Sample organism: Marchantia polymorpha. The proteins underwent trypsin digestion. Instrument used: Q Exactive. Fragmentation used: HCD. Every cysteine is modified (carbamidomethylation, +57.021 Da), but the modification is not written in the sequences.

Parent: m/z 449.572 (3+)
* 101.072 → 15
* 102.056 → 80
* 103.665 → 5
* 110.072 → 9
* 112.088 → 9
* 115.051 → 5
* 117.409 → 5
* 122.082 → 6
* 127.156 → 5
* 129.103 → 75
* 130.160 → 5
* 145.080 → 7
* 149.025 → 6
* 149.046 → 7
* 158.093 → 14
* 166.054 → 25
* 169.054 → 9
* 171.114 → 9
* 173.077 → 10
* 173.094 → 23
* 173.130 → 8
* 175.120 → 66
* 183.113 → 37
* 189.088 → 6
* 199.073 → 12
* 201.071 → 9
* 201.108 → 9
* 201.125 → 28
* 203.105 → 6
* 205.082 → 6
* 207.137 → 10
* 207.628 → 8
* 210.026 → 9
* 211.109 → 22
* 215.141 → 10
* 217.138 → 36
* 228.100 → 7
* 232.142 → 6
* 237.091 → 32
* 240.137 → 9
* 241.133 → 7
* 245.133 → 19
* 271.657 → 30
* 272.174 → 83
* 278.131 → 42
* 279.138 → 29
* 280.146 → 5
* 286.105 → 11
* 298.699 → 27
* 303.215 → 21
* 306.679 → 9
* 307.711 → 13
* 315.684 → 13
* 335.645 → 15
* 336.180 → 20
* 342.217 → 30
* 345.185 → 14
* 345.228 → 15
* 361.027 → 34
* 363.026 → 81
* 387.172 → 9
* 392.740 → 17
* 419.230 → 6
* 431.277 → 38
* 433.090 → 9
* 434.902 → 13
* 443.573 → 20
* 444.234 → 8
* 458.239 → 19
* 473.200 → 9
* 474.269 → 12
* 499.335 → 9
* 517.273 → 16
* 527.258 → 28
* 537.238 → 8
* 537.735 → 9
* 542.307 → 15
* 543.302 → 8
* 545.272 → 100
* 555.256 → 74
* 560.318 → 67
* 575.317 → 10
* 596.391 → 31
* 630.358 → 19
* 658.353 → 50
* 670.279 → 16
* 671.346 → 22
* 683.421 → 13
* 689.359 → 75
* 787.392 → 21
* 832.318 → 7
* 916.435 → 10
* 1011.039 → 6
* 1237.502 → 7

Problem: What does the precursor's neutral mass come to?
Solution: Computed: 1345.694 Da. Method: (m/z − 1.00728) × 3.

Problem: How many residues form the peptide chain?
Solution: Length: 11 residues.

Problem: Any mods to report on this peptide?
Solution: No modification to report.

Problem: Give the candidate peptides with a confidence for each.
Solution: TRAESLEEQKR, very strong

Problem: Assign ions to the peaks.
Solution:
  101.072 immonium Q
  102.056 immonium E
  112.088 immonium R-NH3
  158.093 y1-NH3
  175.120 y1
  207.628 y3-NH3^2+
  241.133 b2-NH3
  271.657 y4-H2O^2+
  303.215 y2
  336.180 y5-H2O^2+
  345.185 y5^2+
  431.277 y3
  443.573 precursor-H2O^3+
  458.239 b4
  517.273 a5
  527.258 b5-H2O
  542.307 y4-H2O
  545.272 b5
  560.318 y4
  630.358 a6
  658.353 b6
  671.346 y5-H2O
  689.359 y5
  787.392 b7
  916.435 b8

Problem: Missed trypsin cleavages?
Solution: The number of missed sites is 2: after R2 and K10.

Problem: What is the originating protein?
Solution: FHA domain-containing protein (Mp_1g04060, A0AAF6ALB1), residues 391 to 401; it is shared, with other genes numbering 1.

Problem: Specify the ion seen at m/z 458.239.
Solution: The signal at m/z 458.239 is annotated b4: the first 4 residues (TRAE), charge 1+.